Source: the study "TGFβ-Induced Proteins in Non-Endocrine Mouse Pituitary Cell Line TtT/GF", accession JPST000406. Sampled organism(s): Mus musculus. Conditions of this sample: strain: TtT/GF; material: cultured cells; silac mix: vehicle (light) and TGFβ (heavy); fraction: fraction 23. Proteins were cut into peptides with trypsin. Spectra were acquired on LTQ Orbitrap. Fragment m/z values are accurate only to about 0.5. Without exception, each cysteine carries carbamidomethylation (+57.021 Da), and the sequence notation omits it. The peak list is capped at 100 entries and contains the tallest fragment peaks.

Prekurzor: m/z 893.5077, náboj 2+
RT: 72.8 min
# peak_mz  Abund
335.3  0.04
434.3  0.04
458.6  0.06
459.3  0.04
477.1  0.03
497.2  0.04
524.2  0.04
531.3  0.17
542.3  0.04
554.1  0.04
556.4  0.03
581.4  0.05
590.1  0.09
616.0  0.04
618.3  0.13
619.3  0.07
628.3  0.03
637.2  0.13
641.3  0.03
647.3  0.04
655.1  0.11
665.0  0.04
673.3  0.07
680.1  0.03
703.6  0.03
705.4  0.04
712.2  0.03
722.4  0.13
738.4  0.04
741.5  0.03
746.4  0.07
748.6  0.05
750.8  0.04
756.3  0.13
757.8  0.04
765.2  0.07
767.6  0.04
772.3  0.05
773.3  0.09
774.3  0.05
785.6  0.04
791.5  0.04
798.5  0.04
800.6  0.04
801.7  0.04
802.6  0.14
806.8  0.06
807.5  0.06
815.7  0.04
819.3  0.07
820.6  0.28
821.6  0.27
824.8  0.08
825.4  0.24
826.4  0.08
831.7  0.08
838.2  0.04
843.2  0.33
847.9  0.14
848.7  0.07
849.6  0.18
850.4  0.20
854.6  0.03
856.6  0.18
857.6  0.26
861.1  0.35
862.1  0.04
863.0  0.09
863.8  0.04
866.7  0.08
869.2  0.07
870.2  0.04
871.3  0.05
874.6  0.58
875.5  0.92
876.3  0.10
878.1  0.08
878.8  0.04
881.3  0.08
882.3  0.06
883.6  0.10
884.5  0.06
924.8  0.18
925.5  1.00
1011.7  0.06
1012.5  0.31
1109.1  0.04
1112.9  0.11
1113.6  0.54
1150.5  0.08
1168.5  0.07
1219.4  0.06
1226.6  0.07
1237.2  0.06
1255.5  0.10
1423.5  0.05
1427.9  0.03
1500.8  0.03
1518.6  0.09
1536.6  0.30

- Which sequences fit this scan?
  ALSSGGSITSPPLSPALPK[+6.0201]
P(correct): 0.99
Next best: -

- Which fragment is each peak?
  434.3 = y4, 531.3 = y5, 542.3 = b7-H2O, 618.3 = y6, 655.1 = b8-H2O, 673.3 = b8, 756.3 = b9-H2O, 774.3 = b9, 843.2 = b10-H2O, 925.5 = y9, 1012.5 = y10, 1113.6 = y11, 1150.5 = b13-H2O, 1168.5 = b13, 1226.6 = y12, 1255.5 = b14, 1427.9 = y15, 1536.6 = b17

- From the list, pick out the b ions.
  b8, b9, b13, b14 and b17.

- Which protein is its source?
  GRB10-interacting GYF protein 2 (Gigyf2, Q6Y7W8), residues 17 to 35.

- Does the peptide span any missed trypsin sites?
  No missed sites.

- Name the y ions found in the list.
  y4, y5, y6, y9, y10, y11, y12 and y15.